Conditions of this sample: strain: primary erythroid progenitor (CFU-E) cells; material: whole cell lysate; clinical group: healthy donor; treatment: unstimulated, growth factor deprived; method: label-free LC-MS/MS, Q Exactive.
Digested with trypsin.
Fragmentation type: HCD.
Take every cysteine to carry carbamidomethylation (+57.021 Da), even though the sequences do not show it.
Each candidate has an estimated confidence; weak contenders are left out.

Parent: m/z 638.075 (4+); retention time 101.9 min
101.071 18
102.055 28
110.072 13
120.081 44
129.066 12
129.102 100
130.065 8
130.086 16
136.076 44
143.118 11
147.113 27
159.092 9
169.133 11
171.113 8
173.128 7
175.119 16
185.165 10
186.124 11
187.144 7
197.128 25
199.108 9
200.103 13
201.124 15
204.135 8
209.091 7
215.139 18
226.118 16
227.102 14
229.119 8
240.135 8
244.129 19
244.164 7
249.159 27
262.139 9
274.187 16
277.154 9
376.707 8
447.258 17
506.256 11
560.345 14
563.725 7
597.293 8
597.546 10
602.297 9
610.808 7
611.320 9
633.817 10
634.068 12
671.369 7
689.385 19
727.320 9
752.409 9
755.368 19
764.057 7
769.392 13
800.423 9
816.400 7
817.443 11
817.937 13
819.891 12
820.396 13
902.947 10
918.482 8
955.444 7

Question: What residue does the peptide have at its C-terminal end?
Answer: Lysine, written K.

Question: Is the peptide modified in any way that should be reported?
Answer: No.

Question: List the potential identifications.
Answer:
* KDPEQEVEKFVTSNTQELGKDK (99%)

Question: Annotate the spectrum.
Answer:
147.113	y1
262.139	y2
447.258	y4
560.345	y5
689.385	y6
817.443	y7
918.482	y8
610.808	y11++
769.392	y20+++
244.129	b2
727.320	b6
955.444	b8
816.400	b14++
129.102	y1-H2O
130.086	y1-NH3
671.369	y6-H2O
800.423	y7-NH3
602.297	y11-NH3++
226.118	b2-H2O
227.102	b2-NH3
633.817	prec-NH3++++
101.071	immonium Q
102.055	immonium E
120.081	immonium F
634.068	prec-NH3++++ isotope

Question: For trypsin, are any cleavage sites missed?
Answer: Missed sites: 3, after K1, K9 and K20.

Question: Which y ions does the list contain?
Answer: y1, y2, y4, y5, y6, y7, y8, y11 and y20.

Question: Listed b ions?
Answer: b2, b6, b8 and b14.

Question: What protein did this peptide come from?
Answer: Serrate RNA effector molecule homolog (SRRT, Q9BXP5), residues 691 to 712.